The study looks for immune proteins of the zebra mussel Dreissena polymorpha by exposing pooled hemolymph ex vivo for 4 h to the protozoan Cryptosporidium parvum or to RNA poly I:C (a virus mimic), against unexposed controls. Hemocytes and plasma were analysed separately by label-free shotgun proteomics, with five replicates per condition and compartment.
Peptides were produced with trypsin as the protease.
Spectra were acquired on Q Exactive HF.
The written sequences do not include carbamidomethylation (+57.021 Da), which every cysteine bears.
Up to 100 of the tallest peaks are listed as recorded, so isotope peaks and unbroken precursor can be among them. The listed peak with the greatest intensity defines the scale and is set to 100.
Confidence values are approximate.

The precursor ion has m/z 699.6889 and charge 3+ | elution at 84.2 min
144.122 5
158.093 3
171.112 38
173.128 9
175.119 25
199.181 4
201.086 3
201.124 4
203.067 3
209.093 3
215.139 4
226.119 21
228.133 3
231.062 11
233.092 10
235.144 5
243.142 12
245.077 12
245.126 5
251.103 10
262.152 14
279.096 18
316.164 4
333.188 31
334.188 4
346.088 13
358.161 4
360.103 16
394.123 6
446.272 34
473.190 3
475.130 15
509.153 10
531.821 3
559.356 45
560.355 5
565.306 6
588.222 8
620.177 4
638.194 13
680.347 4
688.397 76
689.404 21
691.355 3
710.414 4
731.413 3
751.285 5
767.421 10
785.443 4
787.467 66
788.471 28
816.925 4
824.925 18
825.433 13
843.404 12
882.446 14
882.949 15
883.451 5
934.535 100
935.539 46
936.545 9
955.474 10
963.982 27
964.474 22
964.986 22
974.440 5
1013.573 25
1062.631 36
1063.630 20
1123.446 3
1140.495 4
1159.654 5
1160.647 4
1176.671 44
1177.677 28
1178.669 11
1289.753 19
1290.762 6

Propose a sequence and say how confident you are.
AVYDDDELNKFVELLASR, 99%

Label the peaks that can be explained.
158.09 (y1-NH3), 171.11 (b2), 175.12 (y1), 203.07 (internal DD-CO), 228.13 (internal LN), 231.06 (internal DD), 245.08 (internal DE), 245.13 (y2-NH3), 251.10 (internal YD-CO), 262.15 (y2), 279.10 (internal YD), 316.16 (b3-H2O), 333.19 (y3), 346.09 (internal DDD), 358.16 (internal DEL), 360.10 (internal DDE), 394.12 (internal YDD), 446.27 (y4), 473.19 (internal DDEL), 475.13 (internal DDDE), 509.15 (internal YDDD), 531.82 (y9^2+), 559.36 (y5), 560.36 (y5 M+1), 688.40 (y6), 689.40 (y6 M+1), 767.42 (y13^2+), 787.47 (y7), 788.47 (y7 M+1), 824.93 (y14^2+), 825.43 (y14^2+ M+1), 882.45 (y15^2+), 882.95 (y15^2+ M+1), 883.45 (y15^2+ M+2), 934.54 (y8), 935.54 (y8 M+1), 936.55 (y8 M+2), 955.47 (y16-NH3^2+), 963.98 (y16^2+), 1062.63 (y9), 1063.63 (y9 M+1), 1159.65 (y10-NH3), 1176.67 (y10), 1177.68 (y10 M+1), 1289.75 (y11), 1290.76 (y11 M+1)